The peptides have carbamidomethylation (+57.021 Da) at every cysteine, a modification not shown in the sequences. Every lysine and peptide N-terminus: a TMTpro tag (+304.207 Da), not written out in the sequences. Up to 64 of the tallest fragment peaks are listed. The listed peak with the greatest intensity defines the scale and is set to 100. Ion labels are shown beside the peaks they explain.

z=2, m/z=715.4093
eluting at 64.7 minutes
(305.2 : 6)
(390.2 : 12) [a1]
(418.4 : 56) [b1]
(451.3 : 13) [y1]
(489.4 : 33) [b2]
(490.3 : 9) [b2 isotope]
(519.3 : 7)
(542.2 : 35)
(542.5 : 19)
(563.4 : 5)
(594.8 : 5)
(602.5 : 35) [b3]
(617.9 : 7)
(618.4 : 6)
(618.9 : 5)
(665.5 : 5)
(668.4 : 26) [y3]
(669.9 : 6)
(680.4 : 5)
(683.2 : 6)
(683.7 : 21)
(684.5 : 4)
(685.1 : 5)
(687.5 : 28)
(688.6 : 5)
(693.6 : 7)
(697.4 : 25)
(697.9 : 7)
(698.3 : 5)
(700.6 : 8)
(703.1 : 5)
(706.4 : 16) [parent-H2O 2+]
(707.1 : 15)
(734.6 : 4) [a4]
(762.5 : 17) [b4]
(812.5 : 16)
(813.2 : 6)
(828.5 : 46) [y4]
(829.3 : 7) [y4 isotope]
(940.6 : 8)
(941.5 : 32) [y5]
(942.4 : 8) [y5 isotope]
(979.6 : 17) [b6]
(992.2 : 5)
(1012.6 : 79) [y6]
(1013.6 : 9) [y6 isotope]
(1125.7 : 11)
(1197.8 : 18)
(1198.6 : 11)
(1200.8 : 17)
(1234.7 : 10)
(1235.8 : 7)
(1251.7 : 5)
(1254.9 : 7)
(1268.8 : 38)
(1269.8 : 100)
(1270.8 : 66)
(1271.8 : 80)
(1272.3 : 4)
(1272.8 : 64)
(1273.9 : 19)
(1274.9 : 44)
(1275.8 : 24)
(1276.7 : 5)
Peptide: LALCGCK (prob. 0.99)
Modified residues: only the fixed ones
Elemental formula: C49[13C]14H110N12[15N]4O16S2
Precursor mass error: -2.6 ppm
Bonds covered: 5 of 6
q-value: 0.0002
Protein: Small subunit processome component 20 homolog (UTP20, O75691)
Neutral mass: 1428.804 Da

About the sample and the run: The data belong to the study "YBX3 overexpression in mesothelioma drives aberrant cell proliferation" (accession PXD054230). The sample material stems from Homo sapiens. The sample: material: cultured cells; extract: OOPS interface (RNA-bound proteins); mixed conditions: mesothelioma patient-derived cell lines 7T, 8T, 13T and healthy primary control cells. Proteins were subjected to digestion with trypsin. Instrument: Orbitrap Fusion Lumos; fragmentation: CID. Fragment masses are of low resolution, good to about 0.5 m/z.